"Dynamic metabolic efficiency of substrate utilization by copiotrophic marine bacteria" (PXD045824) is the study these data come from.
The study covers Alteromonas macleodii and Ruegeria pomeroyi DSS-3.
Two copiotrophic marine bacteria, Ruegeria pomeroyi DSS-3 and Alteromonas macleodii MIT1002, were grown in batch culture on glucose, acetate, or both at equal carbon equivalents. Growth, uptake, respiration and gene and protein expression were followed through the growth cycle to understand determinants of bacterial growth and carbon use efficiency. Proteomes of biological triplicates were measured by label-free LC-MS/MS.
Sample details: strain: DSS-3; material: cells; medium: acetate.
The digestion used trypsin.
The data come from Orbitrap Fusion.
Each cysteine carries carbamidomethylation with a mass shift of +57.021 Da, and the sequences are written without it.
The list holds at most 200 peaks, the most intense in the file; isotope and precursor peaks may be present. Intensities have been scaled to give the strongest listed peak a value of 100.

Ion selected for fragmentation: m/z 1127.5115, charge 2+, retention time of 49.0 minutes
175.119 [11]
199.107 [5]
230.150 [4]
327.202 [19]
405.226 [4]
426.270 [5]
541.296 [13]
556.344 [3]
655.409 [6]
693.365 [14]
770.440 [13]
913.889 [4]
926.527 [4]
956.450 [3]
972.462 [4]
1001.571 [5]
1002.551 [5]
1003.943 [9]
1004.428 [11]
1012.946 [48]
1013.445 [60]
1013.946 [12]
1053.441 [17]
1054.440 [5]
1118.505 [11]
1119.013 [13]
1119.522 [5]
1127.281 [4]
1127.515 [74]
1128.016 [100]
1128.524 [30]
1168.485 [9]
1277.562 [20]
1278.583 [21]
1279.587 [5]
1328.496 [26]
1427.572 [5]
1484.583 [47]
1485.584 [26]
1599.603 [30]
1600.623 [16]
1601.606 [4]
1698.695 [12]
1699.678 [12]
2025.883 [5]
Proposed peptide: TKPTKVDGVCDNCGSTEMVR [0.99]
Modifications: only the fixed ones
Calculated monoisotopic mass: 2253.0188 Da
Intensity explained: 84%
Observed mass: 2253.008 Da
Ion assignments: 1128.016 is precursor++ isotope, 1127.515 is precursor++, 1013.445 is y18++ isotope, 1012.946 is y18++, 1484.583 is y13, 1128.524 is precursor++ 2nd isotope, 1599.603 is y14, 1328.496 is y11, 1485.584 is y13 isotope, 327.202 is b3, 1053.441 is y9, 770.440 is b7, 1119.013 is precursor-H2O++ isotope, 541.296 is PTKVD internal, 1013.946 is y18++ 2nd isotope, 1698.695 is y15, 175.119 is y1, 1004.428 is y18-NH3++, 1118.505 is precursor-H2O++, 1168.485 is y10, 1003.943 is y18-H2O++, 655.409 is b6, 199.107 is PT internal, 426.270 is PTKV internal, 1119.522 is precursor-H2O++ 2nd isotope, 1054.440 is y9 isotope, 1427.572 is y12, 913.889 is y16++, 230.150 is b2, 926.527 is b9, 405.226 is y3, 556.344 is b5